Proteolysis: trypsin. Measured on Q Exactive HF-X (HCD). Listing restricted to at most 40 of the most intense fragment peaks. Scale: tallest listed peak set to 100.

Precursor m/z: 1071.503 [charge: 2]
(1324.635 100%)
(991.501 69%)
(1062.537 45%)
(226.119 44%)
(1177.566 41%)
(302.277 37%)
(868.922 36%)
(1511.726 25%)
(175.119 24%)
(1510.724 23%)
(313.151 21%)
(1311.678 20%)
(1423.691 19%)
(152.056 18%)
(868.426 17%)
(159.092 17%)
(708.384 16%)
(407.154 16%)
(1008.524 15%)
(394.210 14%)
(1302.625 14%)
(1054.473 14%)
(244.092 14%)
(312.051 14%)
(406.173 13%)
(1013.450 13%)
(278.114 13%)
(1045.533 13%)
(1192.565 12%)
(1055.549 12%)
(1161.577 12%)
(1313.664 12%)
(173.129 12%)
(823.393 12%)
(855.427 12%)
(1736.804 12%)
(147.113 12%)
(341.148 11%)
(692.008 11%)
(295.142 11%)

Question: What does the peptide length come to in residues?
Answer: Its length is 19 residues.

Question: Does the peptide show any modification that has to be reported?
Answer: No modification to report.

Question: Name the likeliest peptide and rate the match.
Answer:
1) YNEPQSVFDAPADVAFLCR (very high, 99%)

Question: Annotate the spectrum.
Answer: 175.119 -> y1 | 226.119 -> PQ internal | 244.092 -> NE internal | 278.114 -> b2 | 295.142 -> PQS-H2O internal | 313.151 -> PQS internal | 341.148 -> NEP internal | 407.154 -> b3 | 708.384 -> y6 | 868.426 -> y16^2+ | 868.922 -> y16^2+ iso1 | 991.501 -> y9 | 1062.537 -> y10 | 1177.566 -> y11 | 1324.635 -> y12 | 1423.691 -> y13 | 1510.724 -> y14 | 1511.726 -> y14 iso1

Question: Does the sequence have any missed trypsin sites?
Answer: Zero.

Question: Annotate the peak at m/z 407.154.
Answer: m/z 407.154: b3, the first 3 residues (YNE), charge 1+.